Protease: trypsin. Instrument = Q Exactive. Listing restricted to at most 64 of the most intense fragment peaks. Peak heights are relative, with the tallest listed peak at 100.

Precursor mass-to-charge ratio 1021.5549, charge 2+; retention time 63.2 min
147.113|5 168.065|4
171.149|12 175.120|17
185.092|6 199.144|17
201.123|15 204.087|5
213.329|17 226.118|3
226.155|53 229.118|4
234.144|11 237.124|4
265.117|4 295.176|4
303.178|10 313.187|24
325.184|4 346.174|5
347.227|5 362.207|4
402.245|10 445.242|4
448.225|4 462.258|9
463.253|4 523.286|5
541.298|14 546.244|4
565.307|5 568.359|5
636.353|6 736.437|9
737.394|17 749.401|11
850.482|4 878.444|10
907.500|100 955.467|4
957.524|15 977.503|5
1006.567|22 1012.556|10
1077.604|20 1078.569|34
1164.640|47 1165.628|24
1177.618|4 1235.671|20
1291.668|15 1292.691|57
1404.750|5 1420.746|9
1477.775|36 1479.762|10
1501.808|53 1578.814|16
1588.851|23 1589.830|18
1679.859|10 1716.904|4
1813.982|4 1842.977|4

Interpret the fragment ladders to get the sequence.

At charge 2+, a precursor m/z of 1021.5549 gives a neutral mass of 2041.095 Da.

y series from the C-terminal end, starting value H2O + H+ (19.018):
y1 147.113: +128.095 = K
y2 234.144: +87.031 = S
y3 347.227: +113.083 = L/I
y4 462.258: +115.031 = D
y(n) 749.401: +287.143 = a gap that fits M + R, or T + W (order open)
y(n) 878.444: +129.043 = E
y(n) 977.503: +99.059 = V
y(n) 1078.569: +101.066 = T
y(n) 1177.618: +99.049 = V
y(n) 1291.668: +114.050 = N
y(n) 1404.750: +113.082 = L/I
y(n) 1501.808: +97.058 = P
y(n) 1588.851: +87.043 = S
y(n) 1813.982: +225.131 = a gap that fits K + P, or P + Q (order open)
Delta (MH+ - last y): 228.12 = a gap that fits D + L/I, or E + V (order open)

b series from the N-terminal end, starting value H+ (1.007):
b2 229.118: +228.111 = a gap that fits D + L/I, or E + V, or M + P (order open)
b(n) 541.298: +312.180 = residues not identified by this step

The steps fix <228.111><225.131>SPLNVTVE<287.143>DLSK, where a mass stands for residues that they leave open. Any L could be I.

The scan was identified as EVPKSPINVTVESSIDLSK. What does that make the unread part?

EV weighs 228.111, for the gap of 228.111.
PK weighs 225.148, for the gap of 225.131.
SSI weighs 287.148, for the gap of 287.143.
Peptide mass: 2041.094 Da (calculated).

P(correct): 99%
Identified fragments:
147.113	y1
185.092	int(SP)
201.123	a2
226.155	int(PK)
229.118	b2
234.144	y2
295.176	int(PKS-H2O)
313.187	int(PKS)
325.184	int(PIN)
347.227	y3
462.258	y4
523.286	b5-H2O
541.298	b5
749.401	y7
878.444	y8
907.500	y17(2+)
977.503	y9
1012.556	p-H2O(2+)
1078.569	y10
1164.640	b11
1177.618	y11
1291.668	y12
1404.750	y13
1501.808	y14
1588.851	y15
1716.904	y16
1813.982	y17